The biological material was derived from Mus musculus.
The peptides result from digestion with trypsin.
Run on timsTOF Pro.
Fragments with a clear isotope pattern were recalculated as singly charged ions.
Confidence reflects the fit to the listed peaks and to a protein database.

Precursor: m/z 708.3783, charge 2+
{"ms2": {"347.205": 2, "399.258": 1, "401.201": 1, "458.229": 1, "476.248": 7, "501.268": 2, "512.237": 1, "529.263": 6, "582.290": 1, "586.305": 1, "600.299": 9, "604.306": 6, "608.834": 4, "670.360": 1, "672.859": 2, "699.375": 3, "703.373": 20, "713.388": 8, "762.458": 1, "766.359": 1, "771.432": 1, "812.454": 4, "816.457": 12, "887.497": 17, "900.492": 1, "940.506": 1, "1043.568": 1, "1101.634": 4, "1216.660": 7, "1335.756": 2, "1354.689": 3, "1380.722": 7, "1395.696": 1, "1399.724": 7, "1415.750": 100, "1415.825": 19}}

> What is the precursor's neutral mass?
Neutral mass: 1414.742 Da; formula: (m/z − 1.00728) × 2.

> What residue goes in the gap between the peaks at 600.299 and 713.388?
They sit 113.089 apart, and that matches leucine or isoleucine (L/I) (residue mass 113.084).

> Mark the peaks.
347.205 y3
476.248 y4
604.306 y5
703.373 y6
816.457 y7
887.497 y8
1101.634 y9
1216.660 y10
608.834 y10++
672.859 y11++
529.263 b4
600.299 b5
713.388 b6
812.454 b7
940.506 b8
458.229 y4-H2O
586.305 y5-H2O
512.237 b4-NH3
582.290 b5-H2O
501.268 a4
699.375 precursor-H2O++
1415.750 precursor

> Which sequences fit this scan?
1) AQDK[hydroxyisobutyryl]AIVQEATR: 0.90

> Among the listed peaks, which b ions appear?
b4, b5, b6, b7 and b8.

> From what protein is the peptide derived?
Delta-1-pyrroline-5-carboxylate dehydrogenase, mitochondrial (Aldh4a1, Q8CHT0), residues 483 to 494.

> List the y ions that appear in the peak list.
y3, y4, y5, y6, y7, y8, y9, y10 and y11.

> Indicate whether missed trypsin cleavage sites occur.
Zero missed sites.